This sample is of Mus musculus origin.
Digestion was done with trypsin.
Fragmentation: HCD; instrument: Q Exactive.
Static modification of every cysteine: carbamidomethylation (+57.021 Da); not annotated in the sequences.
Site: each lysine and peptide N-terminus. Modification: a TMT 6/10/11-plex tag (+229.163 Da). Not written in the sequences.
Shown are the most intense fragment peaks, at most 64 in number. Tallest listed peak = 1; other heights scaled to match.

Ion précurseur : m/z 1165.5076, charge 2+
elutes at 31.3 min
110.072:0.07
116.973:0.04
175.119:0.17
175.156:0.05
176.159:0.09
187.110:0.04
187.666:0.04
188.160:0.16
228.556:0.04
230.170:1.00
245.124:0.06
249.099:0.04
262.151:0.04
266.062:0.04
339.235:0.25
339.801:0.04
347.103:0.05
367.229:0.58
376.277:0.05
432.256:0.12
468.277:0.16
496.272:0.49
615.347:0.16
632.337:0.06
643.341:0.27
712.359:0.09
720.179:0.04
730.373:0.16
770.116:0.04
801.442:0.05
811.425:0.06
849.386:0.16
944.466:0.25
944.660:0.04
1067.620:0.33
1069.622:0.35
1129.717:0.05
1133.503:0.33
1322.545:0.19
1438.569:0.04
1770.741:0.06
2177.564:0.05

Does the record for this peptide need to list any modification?
Yes. To report: oxidation on M7.

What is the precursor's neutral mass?
Evaluating 2 × (m/z − 1.00728) gives 2329.001 Da.

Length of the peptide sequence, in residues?
The peptide is 18 residues long.

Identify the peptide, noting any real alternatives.
HEFSVDM[Oxidation]TCEGCAEAVSR
Estimated probability: 99%

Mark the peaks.
110.072 [immonium H], 175.119 [y1], 230.170 [intact tag], 245.124 [y2-17], 262.151 [y2], 339.235 [a1], 347.103 [int. CEG], 367.229 [b1], 432.256 [y4], 468.277 [a2], 496.272 [b2], 615.347 [a3], 632.337 [y6], 643.341 [b3], 712.359 [b4-18], 730.373 [b4], 811.425 [b5-18], 849.386 [y8], 944.466 [b6], 1133.503 [precursor-64^2], 1322.545 [y12-64], 1770.741 [y16-64]

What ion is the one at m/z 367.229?
m/z 367.229 is identified as b1, representing the first residue (H), charge 1+.

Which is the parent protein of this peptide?
Copper transport protein ATOX1 (Atox1, O08997), residues 4 to 21.